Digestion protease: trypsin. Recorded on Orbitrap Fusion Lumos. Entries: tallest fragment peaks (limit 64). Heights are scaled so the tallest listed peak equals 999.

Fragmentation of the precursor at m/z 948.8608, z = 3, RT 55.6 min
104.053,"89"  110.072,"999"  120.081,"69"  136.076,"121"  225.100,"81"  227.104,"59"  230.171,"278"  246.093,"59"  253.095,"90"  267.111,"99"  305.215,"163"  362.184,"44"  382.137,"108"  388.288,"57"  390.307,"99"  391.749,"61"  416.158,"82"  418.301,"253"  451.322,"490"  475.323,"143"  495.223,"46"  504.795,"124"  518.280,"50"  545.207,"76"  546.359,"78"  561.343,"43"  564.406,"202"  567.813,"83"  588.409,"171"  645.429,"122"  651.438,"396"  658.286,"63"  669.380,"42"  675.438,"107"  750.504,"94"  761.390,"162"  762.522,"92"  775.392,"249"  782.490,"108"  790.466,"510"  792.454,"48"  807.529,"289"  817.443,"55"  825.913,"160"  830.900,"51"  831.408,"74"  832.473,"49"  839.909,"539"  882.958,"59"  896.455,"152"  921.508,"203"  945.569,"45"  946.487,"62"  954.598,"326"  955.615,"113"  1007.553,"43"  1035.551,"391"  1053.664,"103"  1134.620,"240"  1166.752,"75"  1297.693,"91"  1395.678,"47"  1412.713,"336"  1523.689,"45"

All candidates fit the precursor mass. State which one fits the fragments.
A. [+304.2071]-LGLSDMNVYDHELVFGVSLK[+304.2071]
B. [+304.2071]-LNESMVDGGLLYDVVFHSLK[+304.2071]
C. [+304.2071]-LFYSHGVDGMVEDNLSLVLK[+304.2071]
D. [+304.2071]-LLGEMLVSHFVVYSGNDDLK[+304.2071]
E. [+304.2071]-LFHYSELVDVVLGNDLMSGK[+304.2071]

A fits best.

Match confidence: almost certain
What each peak is:
  110.072 immonium H
  839.909 b12²⁺
  790.466 b5
  451.322 y1
  651.438 y3
  1035.551 b7
  1412.713 b10
  954.598 y6
  807.529 y5
  418.301 b1
  775.392 b11²⁺
  1134.620 b8
  921.508 b6
  564.406 y2
  588.409 b3
  305.215 cleaved tag
  896.455 b13²⁺
  475.323 b2
  136.076 immonium Y
  382.137 internal-DHE
  675.438 b4
  1053.664 y7
  267.111 internal-HE
  390.307 a1
  750.504 y4
  1297.693 b9
  253.095 internal-DH
  104.053 immonium M
  416.158 internal-YDH
  225.100 internal-DH-CO
  1166.752 y8
  831.408 b12-H2O²⁺ iso1
  120.081 immonium F
  246.093 internal-MN
  830.900 b12-H2O²⁺
  1395.678 b10-NH3
  495.223 internal-DHEL
  1007.553 a7